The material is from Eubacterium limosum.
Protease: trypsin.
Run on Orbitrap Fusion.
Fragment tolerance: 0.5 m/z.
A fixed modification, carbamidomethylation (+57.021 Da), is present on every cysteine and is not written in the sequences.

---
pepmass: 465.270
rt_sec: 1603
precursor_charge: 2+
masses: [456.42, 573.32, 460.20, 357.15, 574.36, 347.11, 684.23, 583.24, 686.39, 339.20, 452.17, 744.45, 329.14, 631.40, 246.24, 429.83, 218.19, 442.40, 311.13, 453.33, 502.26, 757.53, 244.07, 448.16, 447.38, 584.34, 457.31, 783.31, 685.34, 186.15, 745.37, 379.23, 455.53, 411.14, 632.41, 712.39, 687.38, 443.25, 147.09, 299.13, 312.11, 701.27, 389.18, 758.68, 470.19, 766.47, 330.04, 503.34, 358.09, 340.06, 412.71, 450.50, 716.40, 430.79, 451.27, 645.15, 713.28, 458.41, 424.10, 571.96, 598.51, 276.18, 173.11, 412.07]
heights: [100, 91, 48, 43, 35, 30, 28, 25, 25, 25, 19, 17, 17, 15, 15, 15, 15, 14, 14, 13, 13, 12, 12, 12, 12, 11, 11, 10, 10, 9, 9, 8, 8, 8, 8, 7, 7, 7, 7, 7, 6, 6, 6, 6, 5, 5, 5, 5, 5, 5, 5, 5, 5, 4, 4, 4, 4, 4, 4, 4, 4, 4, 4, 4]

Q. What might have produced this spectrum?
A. GDALILEAK
Conf.: 99%
Alternative assignments: none in contention

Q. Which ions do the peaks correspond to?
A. {"y1 +K": 147.09, "y2 +A": 218.19, "y3 +E": 347.11, "y4 +L": 460.20, "y5 +I": 573.32, "y6 +L": 686.39, "y7 +A": 757.53, "y7(2+)": 379.23, "b2 +GD": 173.11, "b3 +A": 244.07, "b4 +L": 357.15, "b5 +I": 470.19, "b6 +L": 583.24, "b7 +E": 712.39, "b8 +A": 783.31, "b4-H2O": 339.20, "b5-H2O": 452.17, "y3-H2O or a4": 329.14, "precursor-H2O(2+)": 456.42, "b4 iso1": 358.09, "y5 iso1": 574.36, "b6 iso1": 584.34, "y6 iso1": 687.38, "b7 iso1": 713.28, "y7 iso1": 758.68}

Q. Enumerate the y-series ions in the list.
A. y1, y2, y3, y4, y5, y6 and y7.